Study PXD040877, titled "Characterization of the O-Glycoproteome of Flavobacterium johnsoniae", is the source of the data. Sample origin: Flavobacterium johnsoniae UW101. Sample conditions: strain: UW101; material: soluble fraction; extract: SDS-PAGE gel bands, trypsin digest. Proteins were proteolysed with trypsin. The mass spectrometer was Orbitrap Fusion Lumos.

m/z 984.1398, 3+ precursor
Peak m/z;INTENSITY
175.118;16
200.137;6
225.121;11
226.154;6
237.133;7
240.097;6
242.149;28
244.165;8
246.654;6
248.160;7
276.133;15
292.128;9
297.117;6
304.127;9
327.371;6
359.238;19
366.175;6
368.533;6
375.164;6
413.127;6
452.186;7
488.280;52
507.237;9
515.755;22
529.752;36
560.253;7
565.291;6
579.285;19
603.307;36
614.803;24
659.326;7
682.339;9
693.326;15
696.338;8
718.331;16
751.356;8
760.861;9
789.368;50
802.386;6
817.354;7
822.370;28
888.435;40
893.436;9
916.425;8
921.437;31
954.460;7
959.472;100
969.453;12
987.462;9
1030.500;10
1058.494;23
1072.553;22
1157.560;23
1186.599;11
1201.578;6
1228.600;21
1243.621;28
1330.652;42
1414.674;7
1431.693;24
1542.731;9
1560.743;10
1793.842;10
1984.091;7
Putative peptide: LQEQGHEVHVAYQTSGNIAVADDEALR
Probability: 99%
Not ruled out: none in contention
Modified residues: none
Precursor error: -8.2 ppm
Bond coverage: 21 of 26
Source protein: Glucosamine-6-phosphate deaminase (Fjoh_2381, A5FHB8)
Position in protein: 384-410
Observed mass: 2949.398 Da
Stretches of unproven order: L1-Q2, E3-H6, A25-L26
Fragment annotation: {"959.472": "y9", "488.280": "y4", "789.368": "y7", "1330.652": "y13", "888.435": "y8", "603.307": "y5", "529.752": "b9(2+)", "921.437": "b8", "1243.621": "y12", "242.149": "b2", "822.370": "b7", "1431.693": "y14", "614.803": "b11(2+)", "1058.494": "b9", "1157.560": "b10", "1072.553": "y10", "1228.600": "b11", "359.238": "y3", "579.285": "b10(2+)", "175.118": "y1", "718.331": "y6", "693.326": "b6", "225.121": "b2-NH3", "1186.599": "y11", "1793.842": "y17", "1030.500": "a9", "292.128": "internal YQ", "1542.731": "y15-NH3", "987.462": "b18-H2O(2+)", "893.436": "a8", "696.338": "b12(2+)", "751.356": "b13-H2O(2+)", "1414.674": "y14-NH3", "452.186": "internal EQGH", "237.133": "internal VH", "366.175": "internal HEV"}